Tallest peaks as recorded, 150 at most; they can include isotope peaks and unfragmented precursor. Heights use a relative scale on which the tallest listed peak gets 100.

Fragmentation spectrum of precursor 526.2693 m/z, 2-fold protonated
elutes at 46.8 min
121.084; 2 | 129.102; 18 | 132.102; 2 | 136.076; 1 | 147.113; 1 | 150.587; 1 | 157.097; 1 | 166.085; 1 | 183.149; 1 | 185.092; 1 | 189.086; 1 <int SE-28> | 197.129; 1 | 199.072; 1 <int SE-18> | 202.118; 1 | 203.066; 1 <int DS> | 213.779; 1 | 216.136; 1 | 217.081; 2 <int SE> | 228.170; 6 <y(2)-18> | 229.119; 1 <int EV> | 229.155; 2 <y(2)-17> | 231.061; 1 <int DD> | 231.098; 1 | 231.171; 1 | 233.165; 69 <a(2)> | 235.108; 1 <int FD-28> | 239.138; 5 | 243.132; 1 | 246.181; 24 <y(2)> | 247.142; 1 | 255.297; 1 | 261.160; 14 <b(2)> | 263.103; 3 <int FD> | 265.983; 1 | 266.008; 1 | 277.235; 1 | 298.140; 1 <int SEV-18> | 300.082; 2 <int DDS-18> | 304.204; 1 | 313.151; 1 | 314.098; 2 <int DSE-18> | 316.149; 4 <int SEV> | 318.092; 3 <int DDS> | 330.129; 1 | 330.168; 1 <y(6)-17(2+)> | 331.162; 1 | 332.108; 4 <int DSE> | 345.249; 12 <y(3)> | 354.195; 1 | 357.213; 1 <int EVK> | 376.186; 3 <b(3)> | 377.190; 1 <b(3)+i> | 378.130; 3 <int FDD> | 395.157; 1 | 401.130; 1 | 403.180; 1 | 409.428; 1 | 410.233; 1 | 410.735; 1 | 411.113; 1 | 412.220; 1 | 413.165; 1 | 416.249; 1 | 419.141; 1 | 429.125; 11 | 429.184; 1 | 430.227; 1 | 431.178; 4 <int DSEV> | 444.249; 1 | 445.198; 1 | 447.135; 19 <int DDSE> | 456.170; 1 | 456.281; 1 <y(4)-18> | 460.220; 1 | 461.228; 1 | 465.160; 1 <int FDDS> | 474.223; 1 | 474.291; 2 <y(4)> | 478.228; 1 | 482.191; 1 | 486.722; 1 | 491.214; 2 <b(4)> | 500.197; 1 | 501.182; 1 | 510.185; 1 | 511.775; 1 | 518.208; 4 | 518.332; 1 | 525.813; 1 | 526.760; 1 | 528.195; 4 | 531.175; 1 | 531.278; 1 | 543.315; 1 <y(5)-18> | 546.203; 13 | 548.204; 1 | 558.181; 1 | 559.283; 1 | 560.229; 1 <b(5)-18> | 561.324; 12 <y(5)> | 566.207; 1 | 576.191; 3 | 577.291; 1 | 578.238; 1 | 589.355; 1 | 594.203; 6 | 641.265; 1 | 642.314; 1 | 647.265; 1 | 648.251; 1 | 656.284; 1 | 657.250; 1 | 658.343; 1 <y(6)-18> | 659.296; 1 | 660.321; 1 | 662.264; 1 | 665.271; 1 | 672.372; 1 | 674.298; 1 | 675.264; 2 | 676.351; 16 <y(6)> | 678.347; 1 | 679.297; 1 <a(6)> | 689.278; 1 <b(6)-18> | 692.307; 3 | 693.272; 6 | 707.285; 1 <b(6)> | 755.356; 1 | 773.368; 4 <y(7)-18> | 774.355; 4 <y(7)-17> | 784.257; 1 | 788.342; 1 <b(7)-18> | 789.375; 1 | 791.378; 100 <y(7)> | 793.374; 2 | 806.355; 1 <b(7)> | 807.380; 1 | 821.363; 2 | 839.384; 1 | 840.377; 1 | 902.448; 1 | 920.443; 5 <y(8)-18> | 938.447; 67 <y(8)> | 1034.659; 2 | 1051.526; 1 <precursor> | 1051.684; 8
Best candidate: LFDDSEVKV, high, 99%
Mods: none | Calculated mass: 1050.5233 Da | Mass error: +0.7 ppm | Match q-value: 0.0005 | Protein: Ubiquitin carboxyl-terminal hydrolase 1 (USP1, O94782)

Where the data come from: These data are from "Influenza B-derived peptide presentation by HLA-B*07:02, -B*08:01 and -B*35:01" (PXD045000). The sample was prepared from Homo sapiens. The peptides were measured without protease digestion. Spectra were acquired on Q Exactive.